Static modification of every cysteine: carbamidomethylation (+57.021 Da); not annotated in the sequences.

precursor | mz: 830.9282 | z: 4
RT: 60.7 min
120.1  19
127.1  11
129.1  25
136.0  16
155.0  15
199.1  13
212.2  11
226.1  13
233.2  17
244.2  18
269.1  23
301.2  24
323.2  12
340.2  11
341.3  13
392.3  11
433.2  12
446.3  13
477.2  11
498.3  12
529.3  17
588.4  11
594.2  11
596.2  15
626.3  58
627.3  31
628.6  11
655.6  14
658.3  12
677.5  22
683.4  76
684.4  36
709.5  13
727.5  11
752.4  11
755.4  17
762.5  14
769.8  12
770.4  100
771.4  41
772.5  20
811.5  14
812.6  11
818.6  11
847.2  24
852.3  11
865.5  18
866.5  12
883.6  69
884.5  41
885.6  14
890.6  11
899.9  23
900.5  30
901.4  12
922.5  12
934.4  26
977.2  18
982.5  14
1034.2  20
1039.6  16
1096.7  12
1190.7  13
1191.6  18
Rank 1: LFQGPPPGAPPTHPQLYPGNASGGVLSGPPMGPK
Posterior probability: 90%
Competing matches: -
PTMs: none | Calculated monoisotopic mass: 3319.6812 Da | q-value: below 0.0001 | Taxon: Mus musculus | Precursor neutral mass: 3319.684 Da | Residues the ladder does not order: L1-G4, P5-L16, Y17-G19, A21-S22, P30-M31, P33-K34
Peak identities:
| m/z | ion |
|---|---|
| 770.4 | y8 |
| 683.4 | y7 |
| 883.6 | y9 |
| 626.3 | y6 |
| 771.4 | y8 13C |
| 884.5 | y9 13C |
| 684.4 | y7 13C |
| 627.3 | y6 13C |
| 301.2 | y3 |
| 899.9 | y19 2+ or b17 2+ |
| 1034.2 | b20 2+ |
| 120.1 | imm F |
| 865.5 | b9 or y9-H2O |
| 244.2 | y2 |
| 977.2 | b19 2+ |
| 529.3 | y5 |
| 233.2 | a2 |
| 136.0 | imm Y |
| 1039.6 | y11 |
| 982.5 | y10 |
| 446.3 | b4 |
| 1096.7 | y12 |
| 752.4 | y8-H2O |
| 818.6 | b16 2+ |

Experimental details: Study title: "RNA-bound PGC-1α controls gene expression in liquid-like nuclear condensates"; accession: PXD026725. The origin of the sample is Mus musculus. Proteins were cut into peptides with trypsin. Fragment m/z values are accurate only to about 0.5.